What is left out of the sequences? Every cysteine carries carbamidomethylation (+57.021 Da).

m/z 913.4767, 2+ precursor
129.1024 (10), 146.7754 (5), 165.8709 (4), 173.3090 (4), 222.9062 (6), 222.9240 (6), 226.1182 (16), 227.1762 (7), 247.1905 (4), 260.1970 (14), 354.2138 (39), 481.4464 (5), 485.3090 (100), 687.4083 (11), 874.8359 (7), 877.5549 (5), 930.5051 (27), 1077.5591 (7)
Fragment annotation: y(9) (930.5051), y(10) (1077.5591)
Best candidate: KQYTDLFGPTTGDKVR, probability 60%; something else, probability 40%

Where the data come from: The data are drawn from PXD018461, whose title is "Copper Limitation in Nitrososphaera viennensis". Material from Nitrososphaera viennensis EN76 was analysed. Sample details: strain: EN76; material: cells; treatment: copper limitation (TETA chelator); time: 13 days; extract: TRIzol protein extract. Protein digestion was performed with trypsin. The instrument in this experiment was Q Exactive Plus. Where isotope peaks gave a fragment's charge, it was converted to its singly charged m/z.